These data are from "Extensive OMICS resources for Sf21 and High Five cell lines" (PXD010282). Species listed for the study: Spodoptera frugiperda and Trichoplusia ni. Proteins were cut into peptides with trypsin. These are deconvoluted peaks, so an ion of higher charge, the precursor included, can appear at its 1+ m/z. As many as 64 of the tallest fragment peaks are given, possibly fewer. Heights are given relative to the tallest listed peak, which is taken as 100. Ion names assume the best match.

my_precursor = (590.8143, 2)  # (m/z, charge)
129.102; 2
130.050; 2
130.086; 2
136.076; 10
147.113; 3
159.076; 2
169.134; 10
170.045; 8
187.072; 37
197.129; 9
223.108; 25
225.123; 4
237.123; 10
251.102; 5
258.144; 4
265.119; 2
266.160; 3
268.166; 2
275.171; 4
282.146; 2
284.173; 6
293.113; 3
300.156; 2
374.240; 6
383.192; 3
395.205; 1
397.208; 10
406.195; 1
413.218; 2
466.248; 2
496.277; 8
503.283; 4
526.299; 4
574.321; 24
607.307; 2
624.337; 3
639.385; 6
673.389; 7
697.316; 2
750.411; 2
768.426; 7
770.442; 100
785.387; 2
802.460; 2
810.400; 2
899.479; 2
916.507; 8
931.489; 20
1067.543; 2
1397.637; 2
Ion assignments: {"y1": 147.113, "y2": 275.171, "y3": 374.240, "y4": 503.283, "y5": 574.321, "y6": 673.389, "y7": 770.442, "y8": 899.479, "b2": 225.123, "b3": 282.146, "b6": 607.307, "y1-H2O": 129.102, "y1-NH3": 130.086, "y2-NH3": 258.144, "y10-H2O 2+": 526.299, "b3-NH3": 265.119, "a2": 197.129, "internal GE-CO": 159.076, "internal GE": 187.072, "internal PVA": 268.166, "internal IGE": 300.156, "internal GEPV": 383.192, "internal IGEP": 397.208, "internal PVAEV": 496.277, "internal PVAEVQ": 624.337}
Possible peptides: {"[Gln->pyro-Glu]-QIGEPVAEVQK": "firm"}
Modifications: cyclisation to pyroglutamate on the N-terminus
Molecular formula: C52H85N13O18
Calculated monoisotopic mass: 1179.6136 Da
Precursor error: +0.4 ppm
Cleavages seen: 9 of 10
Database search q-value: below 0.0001
Protein: Splicing factor, arginine/serine-rich 15 isoform X1 (LOC113505932, A0A7E5WVQ1)
Protein positions: 1378-1388
Observed mass: 1179.614 Da